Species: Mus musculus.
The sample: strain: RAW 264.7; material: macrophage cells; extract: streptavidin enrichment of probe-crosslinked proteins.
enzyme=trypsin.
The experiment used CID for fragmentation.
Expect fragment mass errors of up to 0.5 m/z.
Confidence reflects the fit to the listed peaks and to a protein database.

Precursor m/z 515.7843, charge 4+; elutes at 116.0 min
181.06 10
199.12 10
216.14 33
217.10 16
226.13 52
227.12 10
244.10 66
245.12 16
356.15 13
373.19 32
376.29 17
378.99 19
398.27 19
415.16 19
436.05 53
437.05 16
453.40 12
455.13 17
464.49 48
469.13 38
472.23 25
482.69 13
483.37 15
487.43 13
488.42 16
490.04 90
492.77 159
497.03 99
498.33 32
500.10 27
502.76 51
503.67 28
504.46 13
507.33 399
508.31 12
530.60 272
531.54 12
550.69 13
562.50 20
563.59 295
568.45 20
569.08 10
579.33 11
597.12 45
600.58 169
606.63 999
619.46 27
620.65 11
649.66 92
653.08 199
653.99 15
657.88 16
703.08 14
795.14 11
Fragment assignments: 216.14: a2, 226.13: b2-18, 244.10: b2, 373.19: b3, 469.13: y10^3, 472.23: b4, 492.77: y11^3, 530.60: y12^3, 563.59: y13^3, 597.12: y8^2, 600.58: y14-18^3, 606.63: y14^3, 649.66: y15^3, 653.08: b12^2
Peptide: NEEVLAVLGHELGHWK[TMT6plex] - high, 99%
PTMs: a TMT 6/10/11-plex tag on K16; Molecular formula: C91[13C]4H147N24[15N]O26; Calculated mass: 2059.1054 Da; Intensity explained: 66%; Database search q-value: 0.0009; From protein: CAAX prenyl protease 1 homolog (Zmpste24, Q80W54); Species: Mus musculus; Stretches of unproven order: V7-L8, G9-L12, G13-K16